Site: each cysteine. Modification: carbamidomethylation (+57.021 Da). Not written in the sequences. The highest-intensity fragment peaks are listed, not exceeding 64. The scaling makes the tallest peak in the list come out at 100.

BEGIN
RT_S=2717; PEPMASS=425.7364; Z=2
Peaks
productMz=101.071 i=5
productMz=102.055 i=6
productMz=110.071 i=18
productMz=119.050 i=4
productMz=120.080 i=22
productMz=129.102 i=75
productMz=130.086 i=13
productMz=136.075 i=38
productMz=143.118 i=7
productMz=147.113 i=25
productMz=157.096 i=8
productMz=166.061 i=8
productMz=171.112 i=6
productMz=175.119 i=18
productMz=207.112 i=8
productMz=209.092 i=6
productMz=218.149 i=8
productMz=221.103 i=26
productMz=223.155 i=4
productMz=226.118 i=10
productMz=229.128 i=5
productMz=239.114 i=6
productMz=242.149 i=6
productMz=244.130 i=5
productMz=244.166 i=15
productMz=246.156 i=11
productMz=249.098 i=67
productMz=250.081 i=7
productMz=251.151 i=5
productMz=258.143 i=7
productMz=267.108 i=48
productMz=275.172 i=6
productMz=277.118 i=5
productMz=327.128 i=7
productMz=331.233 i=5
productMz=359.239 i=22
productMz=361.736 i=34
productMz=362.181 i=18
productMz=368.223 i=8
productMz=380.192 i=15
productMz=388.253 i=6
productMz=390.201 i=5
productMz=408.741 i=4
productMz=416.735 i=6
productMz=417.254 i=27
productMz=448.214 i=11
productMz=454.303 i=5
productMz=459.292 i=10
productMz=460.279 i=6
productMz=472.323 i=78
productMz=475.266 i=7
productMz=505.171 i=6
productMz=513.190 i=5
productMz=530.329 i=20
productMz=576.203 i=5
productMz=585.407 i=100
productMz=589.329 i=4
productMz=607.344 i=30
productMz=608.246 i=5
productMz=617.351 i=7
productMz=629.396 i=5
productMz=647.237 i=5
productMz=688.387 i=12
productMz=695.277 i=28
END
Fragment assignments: 147.113 [y1+] | 218.149 [y2+] | 331.233 [y3+] | 460.279 [y4+] | 607.344 [y5+] | 368.223 [y6++] | 244.130 [b2+] | 129.102 [y1-H2O+] | 130.086 [y1-NH3+] | 589.329 [y5-H2O+] | 226.118 [b2-H2O+] | 416.735 [parent-H2O++] | 102.055 [E immonium] | 120.080 [F immonium]
Putative peptide: DKFELAK
Confidence: 0.90
Molecular formula: C39H63N9O12; Calculated mass: 849.4596 Da; Mass error: -1.6 ppm; Share of listed intensity explained: 22%; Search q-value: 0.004; Precursor neutral mass: 849.458 Da; Termini: one end was not made by the enzyme

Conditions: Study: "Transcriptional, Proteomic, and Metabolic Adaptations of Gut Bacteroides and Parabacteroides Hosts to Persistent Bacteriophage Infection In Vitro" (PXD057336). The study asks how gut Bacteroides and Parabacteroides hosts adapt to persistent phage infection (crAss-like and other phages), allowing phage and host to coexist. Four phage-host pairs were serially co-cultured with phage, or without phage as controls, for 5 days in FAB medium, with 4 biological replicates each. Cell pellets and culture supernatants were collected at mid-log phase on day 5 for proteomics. The digest was prepared with trypsin. Instrument: Orbitrap Exploris 480, HCD.